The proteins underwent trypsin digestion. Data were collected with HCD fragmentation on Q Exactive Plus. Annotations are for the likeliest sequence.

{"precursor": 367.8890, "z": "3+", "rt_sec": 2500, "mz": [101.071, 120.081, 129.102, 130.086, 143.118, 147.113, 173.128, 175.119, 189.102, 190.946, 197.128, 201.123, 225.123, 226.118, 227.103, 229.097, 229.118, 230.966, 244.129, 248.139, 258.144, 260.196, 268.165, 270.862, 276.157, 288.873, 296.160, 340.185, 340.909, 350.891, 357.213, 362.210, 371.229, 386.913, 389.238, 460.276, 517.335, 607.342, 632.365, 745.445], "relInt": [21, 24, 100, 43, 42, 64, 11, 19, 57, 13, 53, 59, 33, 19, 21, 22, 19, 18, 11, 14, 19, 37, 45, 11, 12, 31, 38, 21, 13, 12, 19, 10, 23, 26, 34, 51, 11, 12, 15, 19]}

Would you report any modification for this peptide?
None to report.

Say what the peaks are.
- 147.113: y1
- 276.157: y2
- 389.238: y3
- 517.335: y4
- 632.365: y5
- 745.445: y6
- 244.129: b2
- 357.213: b3
- 129.102: y1-H2O
- 130.086: y1-NH3
- 258.144: y2-H2O
- 371.229: y3-H2O
- 226.118: b2-H2O
- 227.103: b2-NH3
- 340.185: b3-NH3
- 362.210: precursor-NH3+++

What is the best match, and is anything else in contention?
KDLLDKLEK (confidence 0.99)

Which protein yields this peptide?
Protein strawberry notch homolog 1 (SBNO1, A3KN83), residues 856 to 864.

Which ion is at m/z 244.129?
m/z 244.129 = b2; the first 2 residues (KD), charge 1+.